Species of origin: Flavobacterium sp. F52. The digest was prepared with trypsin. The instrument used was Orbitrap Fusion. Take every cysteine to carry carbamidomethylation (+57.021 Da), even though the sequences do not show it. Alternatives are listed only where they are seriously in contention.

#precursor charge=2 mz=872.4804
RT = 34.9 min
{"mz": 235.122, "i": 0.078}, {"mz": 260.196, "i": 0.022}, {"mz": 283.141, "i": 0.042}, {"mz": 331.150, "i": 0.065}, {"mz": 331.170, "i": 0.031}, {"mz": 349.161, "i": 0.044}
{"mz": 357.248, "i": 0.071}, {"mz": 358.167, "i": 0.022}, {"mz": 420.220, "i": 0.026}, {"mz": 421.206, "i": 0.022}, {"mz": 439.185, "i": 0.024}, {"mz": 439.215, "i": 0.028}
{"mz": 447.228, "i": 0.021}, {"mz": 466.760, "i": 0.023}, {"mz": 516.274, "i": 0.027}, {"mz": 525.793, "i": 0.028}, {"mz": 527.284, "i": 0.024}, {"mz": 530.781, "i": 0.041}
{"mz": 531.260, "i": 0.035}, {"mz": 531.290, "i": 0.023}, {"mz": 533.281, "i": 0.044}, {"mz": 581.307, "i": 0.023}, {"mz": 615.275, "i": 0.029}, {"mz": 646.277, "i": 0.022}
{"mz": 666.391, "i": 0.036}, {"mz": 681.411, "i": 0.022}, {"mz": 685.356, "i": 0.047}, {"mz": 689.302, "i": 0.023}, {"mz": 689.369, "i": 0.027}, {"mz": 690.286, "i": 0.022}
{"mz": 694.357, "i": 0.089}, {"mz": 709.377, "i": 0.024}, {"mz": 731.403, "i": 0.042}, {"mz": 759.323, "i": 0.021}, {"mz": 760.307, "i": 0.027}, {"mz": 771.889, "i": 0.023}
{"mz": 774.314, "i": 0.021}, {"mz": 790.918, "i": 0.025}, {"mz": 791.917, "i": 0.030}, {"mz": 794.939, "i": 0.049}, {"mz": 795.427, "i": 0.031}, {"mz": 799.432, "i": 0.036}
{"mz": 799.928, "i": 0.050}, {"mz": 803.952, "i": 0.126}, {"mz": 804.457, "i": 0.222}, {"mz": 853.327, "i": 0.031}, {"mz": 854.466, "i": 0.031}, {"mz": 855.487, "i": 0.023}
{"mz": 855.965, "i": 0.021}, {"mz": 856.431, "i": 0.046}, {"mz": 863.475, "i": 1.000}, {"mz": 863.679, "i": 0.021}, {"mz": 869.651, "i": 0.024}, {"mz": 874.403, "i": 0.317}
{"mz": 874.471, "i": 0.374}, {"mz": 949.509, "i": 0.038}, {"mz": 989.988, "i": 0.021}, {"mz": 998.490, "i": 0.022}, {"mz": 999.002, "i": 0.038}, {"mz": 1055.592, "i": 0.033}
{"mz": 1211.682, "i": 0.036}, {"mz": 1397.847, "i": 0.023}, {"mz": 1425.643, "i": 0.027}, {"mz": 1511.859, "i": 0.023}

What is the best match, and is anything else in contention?
#1 HPNAIGVFLETAHPIK - 99%

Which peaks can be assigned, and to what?
235.122 b2, 260.196 y2, 283.141 int(PNA), 331.150 b3-H2O, 349.161 b3, 357.248 y3, 466.760 b9-NH3++, 530.781 b10-H2O++, 533.281 b5, 581.307 b11-H2O++, 666.391 y6, 685.356 b13-H2O++, 689.369 b7, 694.357 b13++, 790.918 b15-NH3++, 794.939 y15-H2O++, 795.427 y7, 799.432 b15++, 799.928 b15++ isotope, 803.952 y15++, 804.457 y15++ isotope, 863.475 prec-H2O++, 949.509 b9, 1055.592 y9, 1211.682 y11

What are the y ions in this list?
y2, y3, y6, y7, y9, y11 and y15.